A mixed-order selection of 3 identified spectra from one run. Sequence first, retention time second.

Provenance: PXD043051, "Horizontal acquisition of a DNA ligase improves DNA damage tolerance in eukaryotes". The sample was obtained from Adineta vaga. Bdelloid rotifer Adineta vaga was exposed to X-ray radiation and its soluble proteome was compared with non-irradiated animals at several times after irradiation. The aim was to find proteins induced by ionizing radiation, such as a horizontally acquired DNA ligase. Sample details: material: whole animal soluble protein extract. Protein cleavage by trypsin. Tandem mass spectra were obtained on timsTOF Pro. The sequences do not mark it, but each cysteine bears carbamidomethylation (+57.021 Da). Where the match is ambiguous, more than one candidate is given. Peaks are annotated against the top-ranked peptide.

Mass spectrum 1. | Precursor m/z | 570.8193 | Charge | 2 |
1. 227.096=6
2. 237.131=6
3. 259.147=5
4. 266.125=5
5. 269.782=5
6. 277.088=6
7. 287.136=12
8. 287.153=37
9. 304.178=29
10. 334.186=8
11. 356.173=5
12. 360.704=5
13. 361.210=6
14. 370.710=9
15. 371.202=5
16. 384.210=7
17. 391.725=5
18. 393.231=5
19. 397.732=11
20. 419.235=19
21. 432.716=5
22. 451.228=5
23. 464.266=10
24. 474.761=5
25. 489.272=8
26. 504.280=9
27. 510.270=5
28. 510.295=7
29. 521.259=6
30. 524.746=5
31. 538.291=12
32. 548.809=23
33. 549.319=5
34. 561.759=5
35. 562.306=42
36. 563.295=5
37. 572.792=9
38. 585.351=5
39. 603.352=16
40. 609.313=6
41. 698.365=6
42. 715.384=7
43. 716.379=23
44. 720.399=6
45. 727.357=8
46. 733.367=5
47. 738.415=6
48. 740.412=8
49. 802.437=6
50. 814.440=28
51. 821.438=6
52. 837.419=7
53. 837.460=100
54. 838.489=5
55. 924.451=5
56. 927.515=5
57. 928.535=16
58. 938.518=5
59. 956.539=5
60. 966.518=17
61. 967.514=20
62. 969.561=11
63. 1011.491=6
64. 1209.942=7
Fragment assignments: y4 504.280; y5 603.352; y6 740.412; y6(2+) 370.710; b2 304.178; b4 538.291; b6 738.415; b7 837.460; b7(2+) 419.235; b8 966.518; y2-NH3 287.136; b2-NH3 287.153; b3-NH3 384.210; b4-NH3 521.259; b6-H2O 720.399; b6-H2O(2+) 360.704; b8-H2O(2+) 474.761; a4 510.295; a8 938.518; p-NH3(2+) 562.306; internal PHV 334.186; b8 isotope 967.514
Sequence: FRPHVTVER
Match confidence: 0.99
Runners-up: none close
Retention time: 11.4 min

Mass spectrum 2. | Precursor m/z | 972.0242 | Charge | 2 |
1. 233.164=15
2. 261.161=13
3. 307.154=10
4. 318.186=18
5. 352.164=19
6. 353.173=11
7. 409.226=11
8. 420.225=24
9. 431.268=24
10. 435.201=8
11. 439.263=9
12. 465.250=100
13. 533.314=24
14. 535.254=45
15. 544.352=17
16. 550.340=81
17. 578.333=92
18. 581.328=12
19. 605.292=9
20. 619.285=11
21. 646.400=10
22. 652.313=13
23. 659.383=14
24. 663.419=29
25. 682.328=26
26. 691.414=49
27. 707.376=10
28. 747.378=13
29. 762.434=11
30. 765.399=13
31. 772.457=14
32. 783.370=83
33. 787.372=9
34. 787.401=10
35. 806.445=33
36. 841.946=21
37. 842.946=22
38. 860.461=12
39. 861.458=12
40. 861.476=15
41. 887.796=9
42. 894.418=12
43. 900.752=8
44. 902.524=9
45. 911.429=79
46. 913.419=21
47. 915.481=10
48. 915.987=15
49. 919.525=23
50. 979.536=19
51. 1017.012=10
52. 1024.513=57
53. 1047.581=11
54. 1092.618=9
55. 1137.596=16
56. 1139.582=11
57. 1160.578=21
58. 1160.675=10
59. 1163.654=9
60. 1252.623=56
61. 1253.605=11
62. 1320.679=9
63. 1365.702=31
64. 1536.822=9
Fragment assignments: y3 420.225; y4 535.254; y5 682.328; y6 783.370; y7 911.429; y8 1024.513; y9 1137.596; y10 1252.623; y11 1365.702; y14(2+) 841.946; y15(2+) 915.481; b2 261.161; b4 465.250; b5 578.333; b6 691.414; b7 806.445; b8 919.525; b10 1160.675; a2 233.164; a5 550.340; a6 663.419; internal FFG 352.164; internal FGII 431.268; y15(2+) isotope 915.987
Sequence: LFFGIIDLLQTFDICK
Match confidence: 0.99
Runners-up: none close
Retention time: 102.7 min

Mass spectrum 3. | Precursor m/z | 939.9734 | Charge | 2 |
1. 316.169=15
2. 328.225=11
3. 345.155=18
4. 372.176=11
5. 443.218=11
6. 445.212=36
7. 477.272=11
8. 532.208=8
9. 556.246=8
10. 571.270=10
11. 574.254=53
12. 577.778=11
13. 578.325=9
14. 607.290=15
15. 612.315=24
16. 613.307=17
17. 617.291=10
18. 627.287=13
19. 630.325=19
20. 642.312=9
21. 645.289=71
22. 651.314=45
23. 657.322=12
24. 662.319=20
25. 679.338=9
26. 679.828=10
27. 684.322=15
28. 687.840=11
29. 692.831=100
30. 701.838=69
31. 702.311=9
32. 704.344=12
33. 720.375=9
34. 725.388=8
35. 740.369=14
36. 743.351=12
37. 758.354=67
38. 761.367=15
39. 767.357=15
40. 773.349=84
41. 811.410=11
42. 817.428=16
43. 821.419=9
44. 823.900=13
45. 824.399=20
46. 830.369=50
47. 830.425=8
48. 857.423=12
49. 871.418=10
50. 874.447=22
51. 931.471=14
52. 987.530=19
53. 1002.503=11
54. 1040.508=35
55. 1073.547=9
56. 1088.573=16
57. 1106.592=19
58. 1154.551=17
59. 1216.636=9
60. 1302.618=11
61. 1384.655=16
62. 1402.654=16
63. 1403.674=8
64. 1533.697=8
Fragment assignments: y4 477.272; y5 578.325; y6 725.388; y10 1106.592; b3 316.169; b4 445.212; b5 574.254; b6 645.289; b7 773.349; b8 830.369; b10 1040.508; b11 1154.551; b13 1402.654; b14 1533.697; y3-H2O 328.225; y7-H2O 821.419; y10-H2O 1088.573; y11-H2O 1216.636; b5-H2O 556.246; b6-H2O 627.287; b13-H2O 1384.655; a6 617.291; p-NH3(2+) 931.471; internal LEE 372.176; internal PINFTM 704.344
Sequence: AMLEEAQGPINFTMLLT
Match confidence: 0.99
Runners-up: none close
Retention time: 97.7 min